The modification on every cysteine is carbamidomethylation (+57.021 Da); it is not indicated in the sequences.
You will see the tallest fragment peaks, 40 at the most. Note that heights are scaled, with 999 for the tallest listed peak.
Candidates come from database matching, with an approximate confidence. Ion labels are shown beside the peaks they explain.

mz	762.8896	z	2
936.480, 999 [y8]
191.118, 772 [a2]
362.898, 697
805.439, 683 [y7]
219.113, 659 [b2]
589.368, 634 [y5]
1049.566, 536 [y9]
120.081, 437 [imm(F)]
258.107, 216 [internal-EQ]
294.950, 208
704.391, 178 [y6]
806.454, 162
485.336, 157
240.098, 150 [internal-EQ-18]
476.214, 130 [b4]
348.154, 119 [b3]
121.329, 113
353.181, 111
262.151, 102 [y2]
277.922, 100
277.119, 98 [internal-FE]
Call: AFEQLMTDLTLSR
Confidence: high, 99%
Runners-up: none close
Theoretical neutral mass: 1523.7654 Da
Precursor error: -0.5 ppm
Share of listed intensity explained: 79%
Protein match: CREB-regulated transcription coactivator 3 (CRTC3, Q6UUV7)
Protein positions: 32-44
Species: Homo sapiens
Measured neutral mass: 1523.765 Da
Order not shown by the fragments: A1-F2, L9-L11, S12-R13

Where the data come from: Taxon: Homo sapiens. Protein digestion was performed with trypsin. How were the spectra acquired? On Q Exactive, using HCD.